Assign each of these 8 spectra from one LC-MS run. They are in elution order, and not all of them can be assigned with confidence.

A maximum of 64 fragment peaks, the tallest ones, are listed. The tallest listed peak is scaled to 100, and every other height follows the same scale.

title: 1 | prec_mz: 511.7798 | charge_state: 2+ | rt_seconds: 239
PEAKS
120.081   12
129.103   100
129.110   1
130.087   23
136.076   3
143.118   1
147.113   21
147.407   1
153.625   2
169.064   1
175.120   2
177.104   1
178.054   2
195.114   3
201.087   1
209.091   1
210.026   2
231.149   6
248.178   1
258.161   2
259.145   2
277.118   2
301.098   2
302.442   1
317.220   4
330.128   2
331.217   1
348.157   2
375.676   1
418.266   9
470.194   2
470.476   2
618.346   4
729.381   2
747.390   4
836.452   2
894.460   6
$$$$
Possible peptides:
  KFEAETGIK (99%)
Precursor mass error: +0.6 ppm
Explained intensity: 83%
Cleavages seen: 6 of 8
Order taken from the database: A4-E5, G7-I8
Annotated peaks:
y1-18: 129.103
y1-17: 130.087
y1: 147.113
Imm-F: 120.081
y4: 418.266
y8: 894.460
y7: 747.390
y6: 618.346
y3: 317.220
b2-18: 258.161
int. FEA: 348.157
b2-17: 259.145
int. EAE: 330.128
y7-18: 729.381
a2: 248.178

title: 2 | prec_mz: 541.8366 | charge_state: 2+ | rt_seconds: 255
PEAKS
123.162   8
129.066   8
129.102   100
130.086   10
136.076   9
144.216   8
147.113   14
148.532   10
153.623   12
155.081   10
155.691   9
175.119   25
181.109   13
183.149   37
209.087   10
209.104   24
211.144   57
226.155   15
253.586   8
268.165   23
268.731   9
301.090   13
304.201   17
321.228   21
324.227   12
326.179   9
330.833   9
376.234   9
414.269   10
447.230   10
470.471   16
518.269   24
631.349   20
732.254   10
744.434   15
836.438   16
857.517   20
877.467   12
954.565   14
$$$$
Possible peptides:
  KPLIIAGSGAR (99%)
Precursor mass error: -2.0 ppm
Explained intensity: 26%
Cleavages seen: 7 of 10
Protein: NADH-quinone oxidoreductase (nuoG, A0AAW7HT20)
Order taken from the database: G7-A10
Annotated peaks:
y1: 175.119
y6: 518.269
b3-18: 321.228
y7: 631.349
y9: 857.517
y8: 744.434
b2: 226.155
y10: 954.565
int. PLI: 324.227
y5: 447.230

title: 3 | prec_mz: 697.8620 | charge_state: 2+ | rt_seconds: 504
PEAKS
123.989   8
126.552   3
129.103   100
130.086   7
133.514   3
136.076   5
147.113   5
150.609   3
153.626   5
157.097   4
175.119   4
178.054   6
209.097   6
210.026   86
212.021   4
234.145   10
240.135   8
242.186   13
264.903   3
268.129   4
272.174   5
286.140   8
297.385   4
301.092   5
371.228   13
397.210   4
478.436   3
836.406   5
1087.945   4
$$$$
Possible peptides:
  LKEPENSSLYSK (45%)
  LKEPENSSIYSK (45%)
Annotated peaks for the leading candidate:
y1-18: 129.103
b3: 371.228
b2: 242.186
y2: 234.145
y1-17: 130.086
Imm-Y: 136.076
y1: 147.113
y3: 397.210

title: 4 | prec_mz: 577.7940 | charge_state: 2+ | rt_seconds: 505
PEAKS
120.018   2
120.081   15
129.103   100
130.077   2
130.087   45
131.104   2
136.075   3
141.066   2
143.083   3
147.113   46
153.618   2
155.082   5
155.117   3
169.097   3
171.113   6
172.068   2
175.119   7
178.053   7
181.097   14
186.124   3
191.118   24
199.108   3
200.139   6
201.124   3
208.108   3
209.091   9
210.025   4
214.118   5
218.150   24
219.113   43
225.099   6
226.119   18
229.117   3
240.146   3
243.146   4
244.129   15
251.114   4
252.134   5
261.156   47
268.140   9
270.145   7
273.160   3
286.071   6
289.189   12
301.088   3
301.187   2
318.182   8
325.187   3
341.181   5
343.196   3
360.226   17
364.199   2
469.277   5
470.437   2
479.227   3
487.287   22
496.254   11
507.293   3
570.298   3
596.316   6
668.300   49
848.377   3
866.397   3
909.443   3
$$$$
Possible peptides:
  [Gln->pyro-Glu]-QRIDGDPTAAK (99%)
Precursor mass error: +0.6 ppm
Explained intensity: 57%
Cleavages seen: 6 of 10
Order taken from the database: Q1-R2, I3-D4, G5-D6, P7-T8
Annotated peaks:
y1-18: 129.103
b6: 668.300
y1: 147.113
y1-17: 130.087
y2: 218.150
y5: 487.287
int. TAA-18: 226.119
int. TAA: 244.129
y3: 289.189
b4: 496.254
b2: 268.140
int. PTA: 270.145
y2-18: 200.139
int. PTA-18: 252.134
y5-18: 469.277
int. PTAA: 341.181
b2-17: 251.114
y2-17: 201.124
b8: 866.397
a2: 240.146
b4-17: 479.227
b3-17: 364.199

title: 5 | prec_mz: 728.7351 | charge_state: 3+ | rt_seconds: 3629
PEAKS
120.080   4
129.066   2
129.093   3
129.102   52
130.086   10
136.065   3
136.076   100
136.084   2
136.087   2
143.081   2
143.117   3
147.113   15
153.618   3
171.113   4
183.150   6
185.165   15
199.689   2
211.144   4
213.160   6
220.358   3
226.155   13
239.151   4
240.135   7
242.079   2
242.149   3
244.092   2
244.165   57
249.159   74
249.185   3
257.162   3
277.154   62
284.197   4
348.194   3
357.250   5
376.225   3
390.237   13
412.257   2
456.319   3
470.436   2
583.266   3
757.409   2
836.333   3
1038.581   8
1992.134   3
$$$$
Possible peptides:
  IYLVAADGSQKPLAEGDVLPK (90%)
Precursor mass error: -0.1 ppm
Explained intensity: 89%
Cleavages seen: 8 of 20
Order taken from the database: I1-Y2, V4-K11, P12-A14, E15-D17
Annotated peaks:
Imm-Y: 136.076
a2: 249.159
b2: 277.154
y2: 244.165
y1-18: 129.102
y1: 147.113
int. LV-28: 185.165
y2-18: 226.155
b3: 390.237
y1-17: 130.086
y10: 1038.581
int. LV: 213.160
int. PL-28: 183.150
y3: 357.250
int. PL: 211.144
int. LVA: 284.197
int. VA: 171.113
int. VAA: 242.149
y4: 456.319
int. VA-28: 143.117
int. YLV: 376.225
int. QK: 257.162
int. AA: 143.081
y7: 757.409
int. ADG: 244.092

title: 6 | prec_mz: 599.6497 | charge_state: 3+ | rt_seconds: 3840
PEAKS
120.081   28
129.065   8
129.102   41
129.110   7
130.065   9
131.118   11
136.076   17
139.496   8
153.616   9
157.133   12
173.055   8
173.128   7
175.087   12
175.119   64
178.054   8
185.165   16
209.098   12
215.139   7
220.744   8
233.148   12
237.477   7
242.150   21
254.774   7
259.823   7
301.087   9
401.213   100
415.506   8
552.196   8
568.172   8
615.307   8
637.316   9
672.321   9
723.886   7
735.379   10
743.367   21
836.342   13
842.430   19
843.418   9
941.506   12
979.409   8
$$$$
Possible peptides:
  KGDEIEAVVLQVDPER (90%)
Precursor mass error: -2.4 ppm
Explained intensity: 39%
Cleavages seen: 7 of 15
Order taken from the database: K1-E6, L10-Q11, V12-D13, P14-E15
Annotated peaks:
y3: 401.213
y1: 175.119
b7: 743.367
b8: 842.430
b9: 941.506
b6: 672.321
y5: 615.307

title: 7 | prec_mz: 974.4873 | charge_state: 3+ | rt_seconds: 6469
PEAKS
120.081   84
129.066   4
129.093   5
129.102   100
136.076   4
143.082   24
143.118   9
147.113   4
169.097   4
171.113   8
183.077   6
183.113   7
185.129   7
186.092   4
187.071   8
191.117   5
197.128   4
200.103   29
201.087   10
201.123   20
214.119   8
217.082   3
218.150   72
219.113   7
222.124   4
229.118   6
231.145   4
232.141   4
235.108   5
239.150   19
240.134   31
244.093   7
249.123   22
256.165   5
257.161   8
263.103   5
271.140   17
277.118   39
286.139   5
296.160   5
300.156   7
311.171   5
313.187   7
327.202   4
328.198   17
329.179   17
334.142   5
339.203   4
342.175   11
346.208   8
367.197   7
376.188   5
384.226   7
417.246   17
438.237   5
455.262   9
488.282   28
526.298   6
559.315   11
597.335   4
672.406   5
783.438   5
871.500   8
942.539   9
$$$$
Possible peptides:
  FEVGEGIEKQETDFAAEVAAQIAAAQKA (90%)
Precursor mass error: -1.8 ppm
Explained intensity: 71%
Cleavages seen: 10 of 27
Order taken from the database: F1-E2, G4-V18, A20-Q21, K27-A28
Annotated peaks:
Imm-F: 120.081
y2: 218.150
b2: 277.118
int. AQ: 200.103
y5: 488.282
int. AA: 143.082
a2: 249.123
y2-17: 201.123
y4: 417.246
int. AAQ: 271.140
y3-17: 329.179
y7-17^2+: 328.198
y6: 559.315
int. AAAQ: 342.175
int. AE: 201.087
int. GI-28: 143.118
y10: 942.539
int. GE: 187.071
int. KQ: 257.161
y3: 346.208
y9: 871.500
int. AAA: 214.119
int. GI: 171.113
int. FA: 219.113
int. AAQI: 384.226
int. AQI: 313.187
int. GEG: 244.093
int. IA: 185.129
int. EGI: 300.156
int. EV: 229.118
int. AE-18: 183.077
y8-17: 783.438
int. DF-28: 235.108
int. DF: 263.103
int. EVG: 286.139
b3: 376.188
int. FA-28: 191.117
y7: 672.406
int. DFA: 334.142
int. IAA: 256.165
int. IAAA: 327.202
int. TD: 217.082

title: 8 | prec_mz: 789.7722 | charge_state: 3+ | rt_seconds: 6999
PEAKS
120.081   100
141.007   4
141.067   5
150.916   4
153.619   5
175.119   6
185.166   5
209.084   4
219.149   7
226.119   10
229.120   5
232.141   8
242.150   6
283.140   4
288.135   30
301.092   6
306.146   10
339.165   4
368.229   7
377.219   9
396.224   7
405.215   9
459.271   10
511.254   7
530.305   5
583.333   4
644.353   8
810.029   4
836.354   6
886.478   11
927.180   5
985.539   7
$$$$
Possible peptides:
  GTFVIDPQGIIQIVEINAGGIGR (90%)
Precursor mass error: -0.4 ppm
Explained intensity: 77%
Cleavages seen: 9 of 22
Order taken from the database: G1-F3, I5-I13, E15-I16, G19-I21
Annotated peaks:
Imm-F: 120.081
b3-18: 288.135
y9: 886.478
int. PQ: 226.119
b3: 306.146
y5: 459.271
b4: 405.215
a4: 377.219
y2: 232.141
y7: 644.353
int. PQGI: 396.224
y10: 985.539
y1: 175.119
int. IQ: 242.150
int. ID: 229.120
b2-18: 141.067
y6: 530.305
int. PQG: 283.140

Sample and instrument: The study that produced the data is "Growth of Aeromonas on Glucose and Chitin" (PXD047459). The study covers Aeromonas bestiarum and Aeromonas rivuli. Two Aeromonas strains found in drinking water distribution systems were grown in biological triplicate shake flasks on M9 minimal medium with either glucose or amorphous chitin as the sole carbon (and, for chitin, nitrogen) source. Cell pellets and culture supernatants (secretome) were harvested at the growth plateau and analysed by label-free quantitative shotgun proteomics. The aim was to find the enzymes, transporters and pathways used to degrade and use chitin. Cell pellets were lysed with beads and sonication; proteins from cells or supernatant were TCA precipitated, reduced, alkylated and trypsin digested, then HLB desalted. NanoLC C18 with a 240 min gradient on a Q Exactive Plus, DDA top10 HCD, duplicate injections. The sample: strain: DSM 13956; material: culture supernatant (secretome); medium: M9 minimal medium with amorphous chitin 0.5 g/L. Digestion of the proteins employed trypsin. Note that fragmentation was by HCD.